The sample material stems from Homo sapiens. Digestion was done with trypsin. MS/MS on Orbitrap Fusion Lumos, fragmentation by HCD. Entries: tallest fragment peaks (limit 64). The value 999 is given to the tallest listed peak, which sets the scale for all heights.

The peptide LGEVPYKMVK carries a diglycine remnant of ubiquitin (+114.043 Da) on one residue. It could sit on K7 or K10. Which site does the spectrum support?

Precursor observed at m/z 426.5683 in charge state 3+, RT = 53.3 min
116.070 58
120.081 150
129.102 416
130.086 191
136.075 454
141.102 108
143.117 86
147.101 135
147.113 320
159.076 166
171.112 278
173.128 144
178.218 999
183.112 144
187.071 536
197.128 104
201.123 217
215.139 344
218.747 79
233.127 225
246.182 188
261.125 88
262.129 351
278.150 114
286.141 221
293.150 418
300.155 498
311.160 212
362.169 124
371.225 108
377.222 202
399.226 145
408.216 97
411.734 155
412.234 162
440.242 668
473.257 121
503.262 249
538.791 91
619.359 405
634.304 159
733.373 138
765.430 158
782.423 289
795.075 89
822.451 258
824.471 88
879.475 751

The location is K7: LGEVPYK(+114.04)MVK. K7 fits y1 at 147.113, y2 at 246.182 and y3 at 377.222; the alternative, K10, fails to.

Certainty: 0.99
Fragment assignments: 147.113 y1; 246.182 y2; 377.222 y3; 619.359 y4; 782.423 y5; 879.475 y6; 440.242 y6 2+; 171.112 b2; 300.155 b3; 399.226 b4; 129.102 y1-H2O; 130.086 y1-NH3; 143.117 a2; 286.141 int. GEV; 473.257 int. K(+114.04)MV; 503.262 int. PYK(+114.04); 634.304 int. PYK(+114.04)M; 733.373 int. PYK(+114.04)MV; 136.075 immonium Y